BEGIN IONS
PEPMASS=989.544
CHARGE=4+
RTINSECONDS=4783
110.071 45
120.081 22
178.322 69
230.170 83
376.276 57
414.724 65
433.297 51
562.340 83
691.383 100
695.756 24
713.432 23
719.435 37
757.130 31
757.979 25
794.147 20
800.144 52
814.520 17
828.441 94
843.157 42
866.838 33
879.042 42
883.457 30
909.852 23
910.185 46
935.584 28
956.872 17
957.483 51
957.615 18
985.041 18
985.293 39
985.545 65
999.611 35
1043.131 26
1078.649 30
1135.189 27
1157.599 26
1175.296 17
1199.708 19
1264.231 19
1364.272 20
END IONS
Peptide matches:
1) [+229.1629]-K[+229.1629]QLEAEK[+229.1629]LELQSALEEAEASLEHEEGK[+229.1629] | confident, 99%
PTMs: a TMT 6/10/11-plex tag on the N-terminus, a TMT 6/10/11-plex tag on K1, a TMT 6/10/11-plex tag on K7 and a TMT 6/10/11-plex tag on K27; Bonds covered: 20 of 26; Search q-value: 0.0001; Order not shown by the fragments: K1-E4, A5-K7, S20-L21
Peak labels:
691.38  y4
828.44  y5
230.17  cleaved tag
562.34  y3
414.72  y5²⁺
985.55  prec-NH3⁴⁺ 13C
376.28  y1
800.14  b15³⁺
433.30  y2
957.48  y6
910.19  b18³⁺ 13C
110.07  H immonium
843.16  b16³⁺
879.04  b9²⁺
985.29  prec-NH3⁴⁺
719.44  b13³⁺
999.61  b11²⁺
866.84  b17³⁺
757.13  b14³⁺
1078.65  b13²⁺
935.58  b10²⁺
1135.19  b14²⁺
1043.13  b12²⁺
1157.60  y8
757.98  b7²⁺
695.76  b12³⁺
909.85  b18³⁺
1364.27  b18²⁺
1264.23  b16²⁺
1199.71  b15²⁺
985.04  prec-H2O⁴⁺
957.62  b4
814.52  b8²⁺

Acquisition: The material is from Mus musculus. Enzymatic digestion was performed using trypsin. Acquisition was done on Orbitrap Fusion Lumos.